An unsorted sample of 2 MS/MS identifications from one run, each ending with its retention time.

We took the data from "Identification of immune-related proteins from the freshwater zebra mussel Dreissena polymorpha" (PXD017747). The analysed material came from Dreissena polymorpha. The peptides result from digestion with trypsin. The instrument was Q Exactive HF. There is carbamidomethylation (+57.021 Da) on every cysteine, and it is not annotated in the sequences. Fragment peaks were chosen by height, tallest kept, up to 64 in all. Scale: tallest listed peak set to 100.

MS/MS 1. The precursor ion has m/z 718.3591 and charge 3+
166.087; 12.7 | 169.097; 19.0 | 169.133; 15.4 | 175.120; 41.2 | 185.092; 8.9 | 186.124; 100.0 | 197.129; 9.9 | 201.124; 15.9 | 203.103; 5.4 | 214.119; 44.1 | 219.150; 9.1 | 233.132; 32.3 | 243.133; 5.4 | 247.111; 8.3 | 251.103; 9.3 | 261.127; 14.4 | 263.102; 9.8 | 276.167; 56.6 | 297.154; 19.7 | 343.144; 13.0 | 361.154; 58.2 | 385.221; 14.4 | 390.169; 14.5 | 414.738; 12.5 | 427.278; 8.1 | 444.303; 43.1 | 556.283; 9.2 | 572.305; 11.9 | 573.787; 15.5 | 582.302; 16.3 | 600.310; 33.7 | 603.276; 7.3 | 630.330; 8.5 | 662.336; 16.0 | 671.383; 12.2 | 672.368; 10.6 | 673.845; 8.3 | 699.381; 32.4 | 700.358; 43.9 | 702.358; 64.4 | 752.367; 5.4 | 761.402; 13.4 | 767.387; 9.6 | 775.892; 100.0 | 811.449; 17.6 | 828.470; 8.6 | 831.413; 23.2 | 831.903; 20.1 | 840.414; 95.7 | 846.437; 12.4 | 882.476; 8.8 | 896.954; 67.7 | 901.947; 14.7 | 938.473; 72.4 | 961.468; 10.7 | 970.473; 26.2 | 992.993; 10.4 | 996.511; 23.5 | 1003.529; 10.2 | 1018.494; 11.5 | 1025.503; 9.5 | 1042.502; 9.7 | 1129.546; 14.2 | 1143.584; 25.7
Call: NVM(ox)IEFGSLSCAPTADLRR
Probability correct: 0.90
Annotated peaks:
186.124 → a2
775.892 → y14^2
840.414 → y15^2
938.473 → y17-64^2
896.954 → y16^2
702.358 → y13^2
361.154 → b3
214.119 → b2
444.303 → y3
175.120 → y1
233.132 → internal-M(ox)I-28
970.473 → y17^2
831.413 → y15-18^2
831.903 → y15-17^2
297.154 → b3-64
169.097 → internal-AP
811.449 → y7-17
201.124 → internal-SL
573.787 → y10^2
390.169 → internal-M(ox)IE
385.221 → internal-DLR
261.127 → internal-M(ox)I
1129.546 → y10-17
343.144 → b3-18
414.738 → y7^2
961.468 → y17-18^2
1042.502 → y9-17
882.476 → y8-17
828.470 → y7
630.330 → y11^2
673.845 → y12^2
247.111 → internal-VM(ox)
427.278 → y3-17
603.276 → b5
243.133 → internal-IE
Eluted at 67.8 min

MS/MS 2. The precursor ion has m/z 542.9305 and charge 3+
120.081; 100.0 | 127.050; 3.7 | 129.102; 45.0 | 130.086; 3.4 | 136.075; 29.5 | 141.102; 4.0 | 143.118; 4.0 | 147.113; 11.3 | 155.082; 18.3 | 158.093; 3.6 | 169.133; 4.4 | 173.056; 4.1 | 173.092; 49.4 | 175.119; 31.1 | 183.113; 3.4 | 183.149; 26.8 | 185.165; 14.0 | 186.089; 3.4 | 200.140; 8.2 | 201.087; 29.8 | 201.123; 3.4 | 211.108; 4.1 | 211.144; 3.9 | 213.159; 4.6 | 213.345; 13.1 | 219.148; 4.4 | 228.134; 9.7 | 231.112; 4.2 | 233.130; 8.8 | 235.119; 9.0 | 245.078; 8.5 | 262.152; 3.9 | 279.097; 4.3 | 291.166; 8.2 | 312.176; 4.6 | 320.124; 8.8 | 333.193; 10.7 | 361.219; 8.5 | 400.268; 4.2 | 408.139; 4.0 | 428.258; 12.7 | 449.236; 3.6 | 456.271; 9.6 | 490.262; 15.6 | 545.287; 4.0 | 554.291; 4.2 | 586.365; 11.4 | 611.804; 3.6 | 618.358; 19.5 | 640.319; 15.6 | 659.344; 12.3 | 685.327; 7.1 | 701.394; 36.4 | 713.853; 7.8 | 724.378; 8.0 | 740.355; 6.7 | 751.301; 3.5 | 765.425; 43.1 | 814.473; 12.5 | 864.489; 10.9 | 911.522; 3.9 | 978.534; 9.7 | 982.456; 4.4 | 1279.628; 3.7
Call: AEFGN(deam)ENVFKEVSR
Probability correct: 0.98
Annotated peaks:
120.081 → imm F
173.092 → a2
765.425 → y6
175.119 → y1
201.087 → b2
618.358 → y5
490.262 → y4
640.319 → y11^2
864.489 → y7
978.534 → y8
320.124 → internal-FGN(deam)
245.078 → internal-N(deam)E
361.219 → y3
713.853 → y12^2
554.291 → y9^2
173.056 → internal-GN(deam)
545.287 → y9-18^2
262.152 → y2
1279.628 → y11
611.804 → y10^2
158.093 → y1-17
Eluted at 57.3 min